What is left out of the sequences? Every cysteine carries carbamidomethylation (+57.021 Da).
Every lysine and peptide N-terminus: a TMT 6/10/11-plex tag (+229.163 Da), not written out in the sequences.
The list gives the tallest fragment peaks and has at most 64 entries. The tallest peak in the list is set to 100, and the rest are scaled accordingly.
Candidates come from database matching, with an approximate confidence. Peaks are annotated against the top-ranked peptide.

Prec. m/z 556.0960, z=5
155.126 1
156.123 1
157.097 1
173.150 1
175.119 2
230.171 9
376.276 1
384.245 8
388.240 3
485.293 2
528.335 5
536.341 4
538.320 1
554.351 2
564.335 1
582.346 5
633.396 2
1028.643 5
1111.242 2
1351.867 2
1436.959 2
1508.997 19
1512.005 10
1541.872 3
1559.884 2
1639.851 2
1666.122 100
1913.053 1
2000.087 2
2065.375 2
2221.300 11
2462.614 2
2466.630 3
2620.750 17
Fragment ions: y1 +R at 175.119, y8 at 1028.643, y14 at 1639.851, b2 +PG at 384.245, b4 +PT at 582.346, y14-H3PO4 at 1541.872, y18-H3PO4 at 1913.053, y19-H3PO4 at 2000.087, b4-H2O at 564.335, a4 at 554.351, whole tag at 230.171
Peptide candidates: {"PGPTPSGTNVGSSGRS(+79.97)PSKAVAAR": 0.40, "PGPTPS(+79.97)GTNVGSSGRSPSKAVAAR": 0.25, "PGPTPSGT(+79.97)NVGSSGRSPSKAVAAR": 0.05, "PGPTPSGTNVGS(+79.97)SGRSPSKAVAAR": 0.05}
The fragments leave the site open.
Measured neutral mass: 2775.444 Da

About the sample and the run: Taxonomy: Homo sapiens. The digest was prepared with trypsin. Run on Q Exactive HF-X. Where isotope peaks gave a fragment's charge, it was converted to its singly charged m/z.